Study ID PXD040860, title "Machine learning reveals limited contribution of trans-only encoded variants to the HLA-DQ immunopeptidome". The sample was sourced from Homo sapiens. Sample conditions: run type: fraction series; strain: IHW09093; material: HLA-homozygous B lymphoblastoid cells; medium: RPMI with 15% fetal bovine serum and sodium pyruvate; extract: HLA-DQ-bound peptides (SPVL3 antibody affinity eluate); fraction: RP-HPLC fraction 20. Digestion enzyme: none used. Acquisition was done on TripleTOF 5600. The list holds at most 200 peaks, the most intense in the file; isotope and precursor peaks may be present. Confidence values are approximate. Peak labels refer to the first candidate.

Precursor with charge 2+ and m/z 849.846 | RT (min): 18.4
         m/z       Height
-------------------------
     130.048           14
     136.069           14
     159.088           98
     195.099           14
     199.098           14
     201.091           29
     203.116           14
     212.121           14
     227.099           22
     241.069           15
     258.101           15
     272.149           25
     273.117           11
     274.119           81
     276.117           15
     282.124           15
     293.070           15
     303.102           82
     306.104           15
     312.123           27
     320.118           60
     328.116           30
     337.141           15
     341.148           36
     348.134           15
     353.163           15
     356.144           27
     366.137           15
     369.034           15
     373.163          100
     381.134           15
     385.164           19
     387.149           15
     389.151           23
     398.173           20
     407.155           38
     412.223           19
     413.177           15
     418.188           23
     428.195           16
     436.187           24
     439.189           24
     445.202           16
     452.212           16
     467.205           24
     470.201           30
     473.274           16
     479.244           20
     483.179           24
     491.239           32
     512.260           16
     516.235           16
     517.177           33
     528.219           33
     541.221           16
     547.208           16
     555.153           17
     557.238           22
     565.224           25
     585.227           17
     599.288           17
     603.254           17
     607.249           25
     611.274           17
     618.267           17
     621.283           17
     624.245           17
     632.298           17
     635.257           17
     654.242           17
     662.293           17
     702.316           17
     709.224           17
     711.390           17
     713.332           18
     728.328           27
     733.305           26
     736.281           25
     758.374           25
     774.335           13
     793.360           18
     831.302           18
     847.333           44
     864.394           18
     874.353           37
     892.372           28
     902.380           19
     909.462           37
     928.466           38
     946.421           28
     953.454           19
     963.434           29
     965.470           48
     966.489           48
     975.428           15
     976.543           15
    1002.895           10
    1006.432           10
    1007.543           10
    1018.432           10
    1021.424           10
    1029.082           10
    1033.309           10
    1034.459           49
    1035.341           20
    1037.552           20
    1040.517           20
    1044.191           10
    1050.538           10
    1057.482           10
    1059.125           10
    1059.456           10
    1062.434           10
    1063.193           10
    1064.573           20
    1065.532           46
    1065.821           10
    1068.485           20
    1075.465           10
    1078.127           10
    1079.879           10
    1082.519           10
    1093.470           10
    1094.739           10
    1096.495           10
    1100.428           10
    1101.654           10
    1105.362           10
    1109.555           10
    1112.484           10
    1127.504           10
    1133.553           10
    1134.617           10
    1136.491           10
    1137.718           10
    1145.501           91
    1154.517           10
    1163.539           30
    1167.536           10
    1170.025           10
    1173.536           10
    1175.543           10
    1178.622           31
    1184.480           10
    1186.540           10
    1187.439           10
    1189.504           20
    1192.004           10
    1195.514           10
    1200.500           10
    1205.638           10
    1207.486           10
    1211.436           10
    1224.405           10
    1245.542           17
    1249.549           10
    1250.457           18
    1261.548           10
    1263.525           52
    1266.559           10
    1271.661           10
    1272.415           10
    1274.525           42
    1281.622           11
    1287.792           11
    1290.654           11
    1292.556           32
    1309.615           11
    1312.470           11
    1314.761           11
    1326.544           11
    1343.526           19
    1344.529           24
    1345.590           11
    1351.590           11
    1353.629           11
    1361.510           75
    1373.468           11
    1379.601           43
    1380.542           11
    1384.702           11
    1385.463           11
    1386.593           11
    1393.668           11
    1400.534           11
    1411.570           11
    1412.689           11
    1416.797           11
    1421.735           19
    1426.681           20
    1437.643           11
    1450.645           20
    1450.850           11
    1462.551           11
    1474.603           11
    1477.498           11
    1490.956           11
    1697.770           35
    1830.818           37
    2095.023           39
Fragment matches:
| m/z | ion |
|---|---|
| 320.118 | y2 |
| 407.155 | y3 |
| 736.281 | y6 |
| 1263.525 | y11 |
| 436.187 | b4 |
| 662.293 | b6 |
| 892.372 | b8 |
| 963.434 | b9 |
| 1034.459 | b10 |
| 1163.539 | b11 |
| 1292.556 | b12 |
| 1379.601 | b13 |
| 389.151 | y3-H2O |
| 1245.542 | y11-H2O |
| 418.188 | b4-H2O |
| 516.235 | b5-NH3 |
| 774.335 | b7-NH3 |
| 874.353 | b8-H2O |
| 946.421 | b9-NH3 |
| 1145.501 | b11-H2O |
| 1274.525 | b12-H2O |
| 1361.510 | b13-H2O |
| 864.394 | a8 |
| 1351.590 | a13 |
| 341.148 | internal NPE |
| 470.201 | internal NPEE |
Sequence: YGTNPEETAAEESWD (prob. 0.99)
Modified residues: none
Cleavages seen: 8 of 14
Protein match: Leukocyte antigen CD37 (CD37, P11049)
Position in protein: 130-144
Precursor neutral mass: 1697.677 Da
Residues whose order the peaks leave open: Y1-N4, P5-E6, E7-T8, W14-D15